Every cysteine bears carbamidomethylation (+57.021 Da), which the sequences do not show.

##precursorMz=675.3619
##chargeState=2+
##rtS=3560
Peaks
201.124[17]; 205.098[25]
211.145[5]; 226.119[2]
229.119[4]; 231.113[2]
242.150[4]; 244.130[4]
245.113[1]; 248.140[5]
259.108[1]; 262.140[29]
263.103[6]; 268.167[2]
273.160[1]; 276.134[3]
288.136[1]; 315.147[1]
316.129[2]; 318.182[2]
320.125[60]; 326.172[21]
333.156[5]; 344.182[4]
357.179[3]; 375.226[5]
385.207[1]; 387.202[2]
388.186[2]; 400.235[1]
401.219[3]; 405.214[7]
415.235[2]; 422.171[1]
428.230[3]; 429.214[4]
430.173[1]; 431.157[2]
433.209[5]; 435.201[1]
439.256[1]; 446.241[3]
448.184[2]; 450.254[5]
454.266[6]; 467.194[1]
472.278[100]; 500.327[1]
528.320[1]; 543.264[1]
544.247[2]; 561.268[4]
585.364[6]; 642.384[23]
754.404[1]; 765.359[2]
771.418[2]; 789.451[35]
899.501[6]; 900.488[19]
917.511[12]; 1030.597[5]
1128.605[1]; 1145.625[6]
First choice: GFDIQFGLPIDK
How sure: 99%
Modifications: none
Chemical formula: C64H96N14O18
Error: +4.8 ppm
Explained intensity: 90%
Backbone bonds with an ion: 9 of 11
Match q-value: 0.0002
Species: Galleria mellonella
Precursor neutral mass: 1348.709 Da
Identified fragments: 201.124 [int DI-CO], 205.098 [b2], 211.145 [int LP], 229.119 [int DI], 242.150 [int IQ], 244.130 [y2-H2O], 245.113 [y2-NH3], 248.140 [int QF-CO], 262.140 [y2], 263.103 [int FD], 268.167 [int GLP], 276.134 [int QF], 318.182 [int FGL], 320.125 [b3], 326.172 [int PID], 333.156 [int QFG], 357.179 [int DIQ], 375.226 [y3], 405.214 [a4], 415.235 [int FGLP], 433.209 [b4], 439.256 [int LPID], 446.241 [int IQFG], 450.254 [y8-H2O++], 454.266 [y4-H2O], 472.278 [y4], 544.247 [b5-NH3], 561.268 [b5], 585.364 [y5], 642.384 [y6], 765.359 [b7], 789.451 [y7], 899.501 [y8-H2O], 900.488 [y8-NH3], 917.511 [y8], 1030.597 [y9], 1128.605 [y10-NH3], 1145.625 [y10]

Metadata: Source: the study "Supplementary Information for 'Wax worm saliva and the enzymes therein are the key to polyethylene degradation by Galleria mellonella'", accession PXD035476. Organism(s): Galleria mellonella. Sample conditions: material: saliva; time: larva; medium: beeswax. Proteolytic enzyme: trypsin. Which instrument? Q Exactive HF.